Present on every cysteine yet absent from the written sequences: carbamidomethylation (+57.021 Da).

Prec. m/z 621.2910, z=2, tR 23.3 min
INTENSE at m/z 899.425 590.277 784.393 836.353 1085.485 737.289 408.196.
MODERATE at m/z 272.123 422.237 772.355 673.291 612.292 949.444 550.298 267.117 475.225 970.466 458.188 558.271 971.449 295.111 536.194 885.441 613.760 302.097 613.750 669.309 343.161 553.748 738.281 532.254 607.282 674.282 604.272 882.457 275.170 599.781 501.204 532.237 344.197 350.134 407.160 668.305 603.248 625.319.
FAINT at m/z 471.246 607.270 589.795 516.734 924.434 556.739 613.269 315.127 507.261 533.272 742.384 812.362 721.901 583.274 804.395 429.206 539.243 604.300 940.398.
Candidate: GVDADYAQFQK (near certain, 99%)
Error: -4.0 ppm
Backbone bonds with an ion: 7 of 10
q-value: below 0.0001
Measured neutral mass: 1240.567 Da
Ion assignments: 275.17 y2, 422.24 y3, 550.30 y4, 784.39 y6, 899.43 y7, 970.47 y8, 1085.49 y9, 272.12 b3, 343.16 b4, 458.19 b5, 533.27 y4-NH3, 604.30 y5-NH3, 603.25 b6-H2O, 674.28 b7-H2O, 612.29 parent-H2O 2+, 302.10 int. DAD, 350.13 int. ADY, 475.23 int. AQFQ

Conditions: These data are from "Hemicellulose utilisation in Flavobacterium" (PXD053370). This one is from Flavobacterium sp. F52. The sample: material: whole cells; medium: minimal A medium with glucose. Digestion enzyme: trypsin. What were the spectra measured on? Orbitrap Fusion.